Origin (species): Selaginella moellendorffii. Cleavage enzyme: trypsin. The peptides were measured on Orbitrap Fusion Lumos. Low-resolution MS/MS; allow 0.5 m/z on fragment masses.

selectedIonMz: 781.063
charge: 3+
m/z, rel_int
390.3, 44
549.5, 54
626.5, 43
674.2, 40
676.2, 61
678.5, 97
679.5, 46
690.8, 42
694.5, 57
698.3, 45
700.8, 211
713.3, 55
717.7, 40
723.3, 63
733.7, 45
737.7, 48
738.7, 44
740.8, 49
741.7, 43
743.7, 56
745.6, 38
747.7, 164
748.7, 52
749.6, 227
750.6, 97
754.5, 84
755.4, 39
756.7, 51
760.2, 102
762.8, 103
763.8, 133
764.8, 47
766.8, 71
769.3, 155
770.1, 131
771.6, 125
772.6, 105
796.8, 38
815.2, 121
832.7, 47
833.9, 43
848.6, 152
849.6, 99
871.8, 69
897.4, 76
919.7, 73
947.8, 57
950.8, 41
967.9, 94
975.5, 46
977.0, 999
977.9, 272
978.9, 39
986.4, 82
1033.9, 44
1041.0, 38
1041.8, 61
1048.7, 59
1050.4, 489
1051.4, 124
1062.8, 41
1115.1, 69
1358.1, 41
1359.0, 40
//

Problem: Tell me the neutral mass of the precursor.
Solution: 2340.167 Da [(m/z − 1.00728) × 3].

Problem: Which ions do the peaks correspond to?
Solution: 549.5 = y5+, 678.5 = y6+ +E, 749.6 = y7+ +A, 848.6 = y8+ +V, 1062.8 = y10+ +DV, 815.2 = y16++, 871.8 = y17++ +L, 977.0 = y19++ +PL, 1050.4 = y20++ +M(ox), 700.8 = y20+++, 390.3 = b3+ +IEM(ox), 698.3 = b13++, 747.7 = b14++ +V, 832.7 = b16++ +VA, 967.9 = y19-H2O++, 679.5 = y6+ isotope, 750.6 = y7+ isotope, 849.6 = y8+ isotope

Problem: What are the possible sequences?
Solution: IEM(ox)PLLALHGTSDVVAETEGSR
Conf.: 99%
Runners-up: none close

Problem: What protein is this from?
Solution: Serine aminopeptidase S33 domain-containing protein (SELMODRAFT_155184, D8SGQ4), residues 249 to 270.

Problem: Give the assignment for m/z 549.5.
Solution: m/z 549.5 is due to y5+, that is, the last 5 residues (TEGSR), charge 1+.

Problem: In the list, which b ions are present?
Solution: b3, b13, b14 and b16.